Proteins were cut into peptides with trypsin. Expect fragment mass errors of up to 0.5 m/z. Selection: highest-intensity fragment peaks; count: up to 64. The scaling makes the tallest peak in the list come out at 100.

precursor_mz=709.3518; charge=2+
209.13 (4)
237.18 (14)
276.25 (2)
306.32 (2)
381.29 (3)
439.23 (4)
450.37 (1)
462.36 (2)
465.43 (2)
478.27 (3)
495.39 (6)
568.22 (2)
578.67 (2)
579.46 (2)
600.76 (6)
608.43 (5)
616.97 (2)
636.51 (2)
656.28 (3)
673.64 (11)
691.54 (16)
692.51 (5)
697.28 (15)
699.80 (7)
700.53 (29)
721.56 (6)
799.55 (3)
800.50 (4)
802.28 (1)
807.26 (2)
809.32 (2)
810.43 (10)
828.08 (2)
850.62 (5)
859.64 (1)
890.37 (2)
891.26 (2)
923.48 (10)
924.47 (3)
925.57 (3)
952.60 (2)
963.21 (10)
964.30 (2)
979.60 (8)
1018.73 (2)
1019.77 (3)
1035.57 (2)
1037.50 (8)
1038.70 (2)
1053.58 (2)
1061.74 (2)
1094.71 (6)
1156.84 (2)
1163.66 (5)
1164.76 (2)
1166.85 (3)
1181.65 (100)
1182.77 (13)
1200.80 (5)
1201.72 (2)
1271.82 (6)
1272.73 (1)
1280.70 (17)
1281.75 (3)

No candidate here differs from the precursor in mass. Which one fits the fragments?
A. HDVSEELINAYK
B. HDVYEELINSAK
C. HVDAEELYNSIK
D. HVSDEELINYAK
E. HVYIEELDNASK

D, namely HVSDEELINYAK. b and y ions matched: 16 for A, 5 for B, 6 for C, 21 for D and 6 for E.

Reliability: 99%
Peak assignments: 209.13 a2 | 237.18 b2 | 381.29 y3 | 439.23 b4 | 478.27 y4-NH3 | 495.39 y4 | 568.22 b5 | 608.43 y5 | 697.28 b6 | 700.53 prec-H2O++ | 721.56 y6 | 810.43 b7 | 850.62 y7 | 923.48 b8 | 924.47 b8 isotope | 979.60 y8 | 1037.50 b9 | 1094.71 y9 | 1163.66 y10-H2O | 1164.76 y10-H2O isotope | 1181.65 y10 | 1182.77 y10 isotope | 1280.70 y11 | 1281.75 y11 isotope